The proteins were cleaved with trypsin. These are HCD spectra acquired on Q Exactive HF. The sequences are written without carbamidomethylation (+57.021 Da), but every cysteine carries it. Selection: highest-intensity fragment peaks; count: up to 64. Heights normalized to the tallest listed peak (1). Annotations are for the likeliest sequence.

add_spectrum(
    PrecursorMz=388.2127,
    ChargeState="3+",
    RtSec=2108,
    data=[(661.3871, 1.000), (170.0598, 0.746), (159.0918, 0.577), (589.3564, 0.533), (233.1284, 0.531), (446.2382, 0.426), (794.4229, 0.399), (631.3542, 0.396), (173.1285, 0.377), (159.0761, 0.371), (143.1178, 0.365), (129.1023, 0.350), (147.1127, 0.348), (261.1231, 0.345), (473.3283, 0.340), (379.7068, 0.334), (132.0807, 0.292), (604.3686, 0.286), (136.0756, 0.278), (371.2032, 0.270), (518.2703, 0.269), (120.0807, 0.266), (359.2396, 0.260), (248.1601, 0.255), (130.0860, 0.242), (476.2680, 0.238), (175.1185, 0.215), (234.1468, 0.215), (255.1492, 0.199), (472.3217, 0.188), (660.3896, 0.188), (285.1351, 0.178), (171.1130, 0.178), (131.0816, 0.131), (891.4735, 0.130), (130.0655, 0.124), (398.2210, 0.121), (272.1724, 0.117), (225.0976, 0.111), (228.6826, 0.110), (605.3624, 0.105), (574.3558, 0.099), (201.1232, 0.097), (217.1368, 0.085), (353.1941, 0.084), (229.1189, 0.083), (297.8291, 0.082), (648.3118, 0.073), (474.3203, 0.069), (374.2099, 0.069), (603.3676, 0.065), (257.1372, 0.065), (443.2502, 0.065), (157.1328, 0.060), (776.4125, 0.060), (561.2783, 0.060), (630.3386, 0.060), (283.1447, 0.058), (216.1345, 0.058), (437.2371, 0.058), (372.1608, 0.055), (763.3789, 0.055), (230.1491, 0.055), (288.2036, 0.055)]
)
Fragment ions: y7^2 = 446.2382; y6 = 794.4229; y5 = 631.3542; b2 = 159.0761; y1-18 = 129.1023; y1 = 147.1127; imm(Y) = 136.0756; y3 = 371.2032; y4 = 518.2703; imm(F) = 120.0807; y1-17 = 130.0860; y2 = 234.1468; a2 = 131.0816; y7 = 891.4735; IFH internal = 398.2210; y3-18 = 353.1941; y7^3 = 297.8291; LPY internal = 374.2099; y6-18 = 776.4125; YIFH internal = 561.2783; y2-18 = 216.1345; y7-18^2 = 437.2371
Proposed sequence: TGLPYIFHSK
Certainty: near certain, 99%
Modified residues: none
Monoisotopic mass: 1161.6182 Da
Precursor error: -1.7 ppm
Share of listed intensity explained: 34%
Cleavages seen: 8 of 9
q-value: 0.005
Stretches of unproven order: T1-G2